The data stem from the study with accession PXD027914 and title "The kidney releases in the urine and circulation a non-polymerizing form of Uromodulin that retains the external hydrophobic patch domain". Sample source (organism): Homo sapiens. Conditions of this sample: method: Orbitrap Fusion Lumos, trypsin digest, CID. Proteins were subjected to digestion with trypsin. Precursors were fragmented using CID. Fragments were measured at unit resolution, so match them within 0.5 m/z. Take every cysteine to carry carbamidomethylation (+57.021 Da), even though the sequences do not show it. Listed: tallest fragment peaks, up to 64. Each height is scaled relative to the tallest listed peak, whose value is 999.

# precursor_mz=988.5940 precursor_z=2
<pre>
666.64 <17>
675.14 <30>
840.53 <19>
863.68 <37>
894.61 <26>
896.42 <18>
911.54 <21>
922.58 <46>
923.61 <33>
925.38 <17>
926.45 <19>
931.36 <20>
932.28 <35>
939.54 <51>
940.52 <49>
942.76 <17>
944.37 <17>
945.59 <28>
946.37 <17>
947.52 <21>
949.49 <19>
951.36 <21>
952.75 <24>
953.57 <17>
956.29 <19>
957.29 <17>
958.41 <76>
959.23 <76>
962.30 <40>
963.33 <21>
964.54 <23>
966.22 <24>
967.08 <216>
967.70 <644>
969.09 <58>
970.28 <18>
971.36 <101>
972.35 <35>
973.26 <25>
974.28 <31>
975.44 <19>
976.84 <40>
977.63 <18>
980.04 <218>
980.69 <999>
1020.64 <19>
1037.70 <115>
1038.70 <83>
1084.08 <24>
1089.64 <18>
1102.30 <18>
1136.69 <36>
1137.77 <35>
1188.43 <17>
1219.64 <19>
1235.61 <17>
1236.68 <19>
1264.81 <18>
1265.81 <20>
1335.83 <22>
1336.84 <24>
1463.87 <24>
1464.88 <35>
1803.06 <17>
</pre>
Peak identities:
ion	m/z
y10+	1037.70
y11+	1136.69
y13+	1335.83
y15+	1463.87
b9+	939.54
a9+	911.54
y10+ isotope	1038.70
ID: [+43.0058]-RLTVGAAQVPAQLLVGALR
Certainty: 0.35
Close rivals: none
Observed mass: 1975.173 Da